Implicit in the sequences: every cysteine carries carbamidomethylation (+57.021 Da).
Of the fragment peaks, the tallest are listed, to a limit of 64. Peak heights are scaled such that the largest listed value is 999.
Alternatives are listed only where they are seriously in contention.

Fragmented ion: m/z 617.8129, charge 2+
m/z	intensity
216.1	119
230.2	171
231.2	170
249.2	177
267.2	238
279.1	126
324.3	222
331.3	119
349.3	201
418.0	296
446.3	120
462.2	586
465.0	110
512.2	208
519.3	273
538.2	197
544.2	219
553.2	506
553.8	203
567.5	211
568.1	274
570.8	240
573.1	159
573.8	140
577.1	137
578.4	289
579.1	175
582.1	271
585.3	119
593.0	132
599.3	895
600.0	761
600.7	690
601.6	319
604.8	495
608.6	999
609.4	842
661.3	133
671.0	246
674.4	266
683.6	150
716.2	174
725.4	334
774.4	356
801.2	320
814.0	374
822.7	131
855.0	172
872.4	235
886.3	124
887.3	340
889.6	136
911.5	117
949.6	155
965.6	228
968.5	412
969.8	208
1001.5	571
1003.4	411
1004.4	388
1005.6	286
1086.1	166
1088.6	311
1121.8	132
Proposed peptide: (ac)-SHGNVHVIDSK (confidence 0.99)
Modified residues: acetylation on the N-terminus
Calculated monoisotopic mass: 1233.6102 Da
Source protein: Thioredoxin domain-containing protein (KP509_02G027000, A0A8T2VBV0)
Protein positions: 2-12
Organism: Ceratopteris richardii
Order not fixed by the main ion series: N4-H6
Fragment matches: 608.6: precursor-18^2+, 462.2: y4, 1001.5: b9, 553.2: y10^2+, 968.5: y9, 1088.6: b10, 519.3: b5-18, 674.4: b6, 267.2: b2, 324.3: b3, 349.3: y3, 249.2: b2-18, 216.1: y2-18, 911.5: y8

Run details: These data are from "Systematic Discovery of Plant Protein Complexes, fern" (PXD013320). The biological material was derived from Ceratopteris richardii. Experimental condition: run type: fraction series; material: frond extract; extract: native extract, size exclusion chromatography. Digestion enzyme: trypsin. Instrument: Orbitrap Fusion. Low-resolution MS/MS; allow 0.5 m/z on fragment masses.